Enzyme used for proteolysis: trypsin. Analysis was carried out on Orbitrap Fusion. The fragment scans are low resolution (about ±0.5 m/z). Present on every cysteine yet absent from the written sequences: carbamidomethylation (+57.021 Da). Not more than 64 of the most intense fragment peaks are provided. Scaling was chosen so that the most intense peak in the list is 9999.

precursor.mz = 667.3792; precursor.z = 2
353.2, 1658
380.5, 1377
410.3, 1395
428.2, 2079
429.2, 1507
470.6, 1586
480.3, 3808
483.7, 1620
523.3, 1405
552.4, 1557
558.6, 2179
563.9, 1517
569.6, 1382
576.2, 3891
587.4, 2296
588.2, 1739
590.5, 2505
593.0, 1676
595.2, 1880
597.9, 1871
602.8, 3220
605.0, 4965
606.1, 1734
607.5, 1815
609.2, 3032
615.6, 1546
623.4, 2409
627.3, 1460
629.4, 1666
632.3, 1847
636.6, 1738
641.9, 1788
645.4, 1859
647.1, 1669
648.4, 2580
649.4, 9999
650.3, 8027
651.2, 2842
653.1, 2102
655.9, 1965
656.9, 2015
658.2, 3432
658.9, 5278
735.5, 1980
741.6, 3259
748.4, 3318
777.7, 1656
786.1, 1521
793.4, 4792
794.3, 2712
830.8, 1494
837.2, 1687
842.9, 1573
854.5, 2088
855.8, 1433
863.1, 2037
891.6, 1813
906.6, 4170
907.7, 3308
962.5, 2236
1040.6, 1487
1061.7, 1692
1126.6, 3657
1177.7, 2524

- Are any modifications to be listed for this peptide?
  No.

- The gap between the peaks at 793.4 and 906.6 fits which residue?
  Taking the difference yields 113.2, in agreement with leucine or isoleucine (L/I), residue mass 113.1.

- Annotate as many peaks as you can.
  410.3 → b5-H2O
428.2 → b5
480.3 → y3
523.3 → b6-H2O
658.2 → parent-H2O++
741.6 → b8
793.4 → y6
794.3 → y6 isotope
854.5 → b9
906.6 → y7
1040.6 → b10
1177.7 → y10

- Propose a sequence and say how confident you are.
  #1 GVGDVISLLWFK, high

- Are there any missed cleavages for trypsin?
  Missed cleavages: none.

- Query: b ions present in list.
  b5, b8, b9 and b10.

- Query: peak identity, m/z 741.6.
  Identity of m/z 741.6: b8 - the first 8 residues (GVGDVISL), charge 1+.